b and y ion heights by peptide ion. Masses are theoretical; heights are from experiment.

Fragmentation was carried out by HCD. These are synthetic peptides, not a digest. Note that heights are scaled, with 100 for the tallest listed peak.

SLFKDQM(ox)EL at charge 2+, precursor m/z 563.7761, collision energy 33
(132.102 30) [y1+]; (201.123 92) [b2+];
(261.145 5) [y2+]; (348.192 8) [b3+];
(360.190 5) [b6++]; (408.180 10) [y3+];
(433.707 7) [b7++]; (476.287 3) [b4+];
(536.238 3) [y4+]; (591.314 13) [b5+];
(651.265 5) [y5+]; (719.372 36) [b6+];
(779.360 35) [y6+]; (866.408 14) [b7+];
(926.429 100) [y7+]; (995.450 10) [b8+]

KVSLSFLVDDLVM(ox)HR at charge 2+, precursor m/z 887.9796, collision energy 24
(175.119 39) [y1+]; (228.171 8) [b2+];
(312.178 18) [y2+]; (315.203 7) [b3+];
(428.287 24) [b4+]; (459.213 34) [y3+];
(515.319 21) [b5+]; (558.282 19) [y4+];
(662.387 31) [b6+]; (671.366 42) [y5+];
(774.398 100) [y13++]; (775.471 52) [b7+];
(786.393 57) [y6+]; (823.932 45) [y14++];
(874.540 53) [b8+]; (901.420 71) [y7+];
(989.567 43) [b9+]; (1000.488 68) [y8+];
(1104.594 26) [b10+]; (1113.572 44) [y9+];
(1217.678 12) [b11+]; (1260.641 30) [y10+];
(1316.746 14) [b12+]; (1347.673 35) [y11+];
(1463.781 8) [b13+]; (1547.789 13) [y13+];
(1600.840 8) [b14+]

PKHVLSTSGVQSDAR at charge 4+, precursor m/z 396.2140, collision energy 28
(175.119 14) [y1+]; (224.611 4) [y4++];
(226.155 5) [b2+]; (246.156 100) [y2+];
(284.164 2) [b8+++]; (288.640 4) [y5++];
(331.703 1) [b6++]; (361.183 20) [y3+];
(363.214 2) [b3+]; (382.227 2) [b7++];
(425.743 4) [b8++]; (448.215 64) [y4+];
(454.253 42) [b9++]; (462.282 4) [b4+];
(503.788 11) [b10++]; (575.366 5) [b5+];
(576.274 40) [y5+]; (662.398 2) [b6+];
(907.500 15) [b9+]

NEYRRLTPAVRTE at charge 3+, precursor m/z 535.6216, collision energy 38
(148.060 15) [y1+]; (244.093 12) [b2+];
(249.108 14) [y2+]; (336.687 42) [y6++];
(360.183 28) [b5++]; (387.211 2) [y7++];
(405.209 5) [y3+]; (407.156 1) [b3+];
(416.725 5) [b6++]; (467.249 12) [b7++];
(504.278 18) [y4+]; (515.775 1) [b8++];
(521.804 9) [y9++]; (551.294 33) [b9++];
(563.257 3) [b4+]; (575.315 29) [y5+];
(599.854 2) [y10++]; (600.828 16) [b10++];
(672.367 100) [y6+]; (681.386 2) [y11++];
(729.402 7) [b12++]; (773.415 11) [y7+];
(886.499 6) [y8+]

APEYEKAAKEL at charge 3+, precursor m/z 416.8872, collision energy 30
(132.102 35) [y1+]; (169.097 16) [b2+];
(298.140 12) [b3+]; (359.674 14) [b6++];
(389.239 28) [y3+]; (460.277 40) [y4+];
(476.261 40) [y8++]; (531.314 35) [y5+];
(540.782 60) [y9++]; (589.309 100) [y10++];
(659.409 26) [y6+]; (718.341 16) [b6+];
(788.451 23) [y7+]; (789.378 19) [b7+];
(951.515 26) [y8+]; (1080.557 16) [y9+]

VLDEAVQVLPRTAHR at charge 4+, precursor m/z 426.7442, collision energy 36
(175.119 91) [y1+]; (213.160 20) [b2+];
(312.178 10) [y2+]; (320.686 2) [y5++];
(328.187 26) [b3+]; (369.212 65) [y6++];
(383.215 6) [y3+]; (425.754 45) [y7++];
(457.229 13) [b4+]; (475.288 97) [y8++];
(484.263 18) [y4+]; (528.266 20) [b5+];
(539.317 100) [y9++]; (588.852 24) [y10++];
(624.370 22) [y11++]; (627.335 2) [b6+];
(688.891 11) [y12++]; (737.417 7) [y6+];
(746.405 10) [y13++]; (850.501 2) [y7+]

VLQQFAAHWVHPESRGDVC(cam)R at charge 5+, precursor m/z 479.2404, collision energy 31
(175.119 24) [y1+]; (213.160 17) [b2+];
(359.170 28) [y9+++]; (404.856 12) [y10+++];
(425.203 41) [y7++]; (434.218 16) [y3+];
(489.725 16) [y8++]; (499.905 5) [y12+++];
(538.251 100) [y9++]; (544.276 3) [b14+++];
(545.592 37) [y13+++]; (569.271 21) [y14+++];
(592.950 19) [y15+++]; (606.781 66) [y10++];
(641.973 31) [y16+++]; (656.315 69) [y11++];
(684.659 5) [y17+++]; (749.354 73) [y12++];
(817.884 17) [y13++]; (853.402 9) [y14++];
(888.921 4) [y15++]

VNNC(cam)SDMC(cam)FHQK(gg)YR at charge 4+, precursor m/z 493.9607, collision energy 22
(214.119 9) [b2+]; (328.162 7) [b3+];
(338.182 1) [y2+]; (384.850 6) [y7+++];
(423.222 9) [y5++]; (428.531 18) [y8+++];
(466.873 4) [y9+++]; (488.192 15) [b4+];
(495.884 4) [y10+++]; (496.757 50) [y6++];
(549.227 4) [y11+++]; (575.224 2) [b5+];
(576.772 94) [y7++]; (580.320 3) [y3+];
(587.241 12) [y12+++]; (625.256 11) [y13+++];
(642.292 100) [y8++]; (690.251 29) [b6+];
(699.806 74) [y9++]; (708.379 6) [y4+];
(743.322 23) [y10++]; (823.337 5) [y11++];
(845.438 3) [y5+]

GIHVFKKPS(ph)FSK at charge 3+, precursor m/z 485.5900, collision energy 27
(147.113 43) [y1+]; (171.113 19) [b2+];
(234.145 11) [y2+]; (308.172 100) [b3+];
(323.136 34) [y5++]; (381.213 9) [y3+];
(387.183 11) [y6++]; (405.753 47) [b7++];
(407.240 45) [b4+]; (451.231 13) [y7++];
(524.765 30) [y8++]; (554.309 17) [b5+];
(574.299 38) [y9++]; (642.829 49) [y10++];
(645.264 15) [y5+]; (654.829 9) [b11++];
(682.404 13) [b6+]; (773.359 9) [y6+];
(810.498 4) [b7+]; (1048.523 4) [y8+]